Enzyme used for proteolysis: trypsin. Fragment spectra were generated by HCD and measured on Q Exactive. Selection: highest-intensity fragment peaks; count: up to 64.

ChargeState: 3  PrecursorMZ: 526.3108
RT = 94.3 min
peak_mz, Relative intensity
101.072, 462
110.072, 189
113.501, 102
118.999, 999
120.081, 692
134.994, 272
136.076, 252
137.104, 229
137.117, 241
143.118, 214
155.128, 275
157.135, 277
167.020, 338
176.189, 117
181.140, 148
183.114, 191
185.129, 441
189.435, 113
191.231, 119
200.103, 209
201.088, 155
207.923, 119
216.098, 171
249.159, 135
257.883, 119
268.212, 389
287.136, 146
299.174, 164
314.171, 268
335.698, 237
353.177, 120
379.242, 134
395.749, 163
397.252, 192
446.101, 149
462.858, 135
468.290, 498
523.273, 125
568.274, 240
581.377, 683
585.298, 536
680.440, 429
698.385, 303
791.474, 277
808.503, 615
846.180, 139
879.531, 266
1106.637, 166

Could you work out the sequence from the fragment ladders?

The precursor m/z of 526.3108 at charge 3+ translates to a neutral mass of 1575.911 Da.

y ladder (C-terminus first), start = water + proton (19.018):
y1 155.128: +136.110 = K(+8.01)
y2 268.212: +113.084 = L/I
y3 397.252: +129.040 = E
y4 468.290: +71.038 = A
y5 581.377: +113.087 = L/I
y6 680.440: +99.063 = V
y7 808.503: +128.063 = Q
y8 879.531: +71.028 = A
Between the last y ion and the whole peptide (MH+): 697.39 = unidentified residues

b ions, from the N-terminus, starting at a proton (1.007):
b2 185.129: +184.122 = possibly A + L/I
b 585.298: +400.169 = unidentified residues
b 698.385: +113.087 = L/I

Partial sequence: [gap 184.122][gap 400.169]LAQVLAELK(+8). I and L are not distinguished.

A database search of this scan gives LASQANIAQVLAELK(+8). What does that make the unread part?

Gap 184.122 -> LA (184.121)
Gap 400.169 -> SQAN (400.171)
Total: 1575.908 Da calculated, 1575.911 Da from the precursor.

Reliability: 0.99
Marked peaks: 101.072 immonium Q | 137.117 y1-H2O | 155.128 y1 | 157.135 a2 | 185.129 b2 | 200.103 internal QA | 201.088 internal AE | 216.098 internal SQ | 268.212 y2 | 287.136 internal ASQ | 299.174 internal ANI | 314.171 internal LAE | 379.242 y3-H2O | 395.749 y7-H2O²⁺ | 397.252 y3 | 468.290 y4 | 568.274 b6-NH3 | 581.377 y5 | 585.298 b6 | 680.440 y6 | 698.385 b7 | 791.474 y7-NH3 | 808.503 y7 | 879.531 y8